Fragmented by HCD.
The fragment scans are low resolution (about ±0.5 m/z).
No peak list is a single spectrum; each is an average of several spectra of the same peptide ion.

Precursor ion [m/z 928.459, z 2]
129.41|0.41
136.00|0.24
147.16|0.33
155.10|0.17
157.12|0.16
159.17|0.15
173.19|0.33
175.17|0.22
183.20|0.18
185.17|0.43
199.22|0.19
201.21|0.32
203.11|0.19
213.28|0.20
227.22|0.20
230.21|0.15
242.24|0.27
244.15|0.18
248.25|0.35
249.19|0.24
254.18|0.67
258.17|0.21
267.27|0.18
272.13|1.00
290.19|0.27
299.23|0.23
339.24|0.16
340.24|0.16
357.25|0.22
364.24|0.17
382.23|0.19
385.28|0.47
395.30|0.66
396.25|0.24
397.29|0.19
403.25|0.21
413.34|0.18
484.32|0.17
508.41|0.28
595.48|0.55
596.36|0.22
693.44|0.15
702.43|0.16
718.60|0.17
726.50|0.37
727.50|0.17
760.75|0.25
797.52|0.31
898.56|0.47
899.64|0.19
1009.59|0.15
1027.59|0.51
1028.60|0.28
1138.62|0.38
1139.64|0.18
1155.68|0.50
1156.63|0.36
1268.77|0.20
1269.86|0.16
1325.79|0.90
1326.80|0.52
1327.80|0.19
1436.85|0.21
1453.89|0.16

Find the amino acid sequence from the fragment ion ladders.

From precursor m/z 928.459 and charge 2+, the neutral mass comes to 1854.903 Da.

Beginning at water plus a proton (19.018), read the y ions from the C-terminus:
y1 147.16: +128.14 = K/Q
y2 248.25: +101.09 = T
y3 395.30: +147.05 = F
y4 508.41: +113.11 = L/I
y5 595.48: +87.07 = S
y6 726.50: +131.02 = M
y7 797.52: +71.02 = A
y8 898.56: +101.04 = T
y9 1027.59: +129.03 = E
y10 1155.68: +128.09 = K/Q
y11 1268.77: +113.09 = L/I
y12 1325.79: +57.02 = G
y13 1453.89: +128.10 = K/Q
Going from the last y ion to the whole peptide (MH+): 402.02 = a stretch that the mass alone does not identify

Starting from a proton (1.007), the b series reads from the N-terminus:
b2 203.11: +202.10 = perhaps A + M, or C + V, or D + S, or T + T (order unknown)
b3 290.19: +87.08 = S
b4 403.25: +113.06 = L/I

Result: {202.10}SL(K/Q)GL(K/Q)ETAMSLFT(K/Q), incomplete where a mass is shown. L = Leu or Ile.

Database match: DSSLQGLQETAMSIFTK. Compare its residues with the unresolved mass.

202.10 Da is DS, whose residues add up to 202.059.
Its calculated mass is 1854.903 Da, and the precursor gives 1854.903.

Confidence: high
Explained peaks: 147.16 y1, 175.17 a2, 185.17 b2-H2O, 203.11 b2, 230.21 y2-H2O, 248.25 y2, 272.13 b3-H2O, 290.19 b3, 385.28 b4-H2O, 395.30 y3, 396.25 y3 M+1, 403.25 b4, 508.41 y4, 595.48 y5, 596.36 y5 M+1, 718.60 y13-H2O++, 726.50 y6, 797.52 y7, 898.56 y8, 899.64 y8 M+1, 1009.59 y9-H2O, 1027.59 y9, 1028.60 y9 M+1, 1138.62 y10-NH3, 1139.64 y10-NH3 M+1, 1155.68 y10, 1156.63 y10 M+1, 1268.77 y11, 1269.86 y11 M+1, 1325.79 y12, 1326.80 y12 M+1, 1436.85 y13-NH3, 1453.89 y13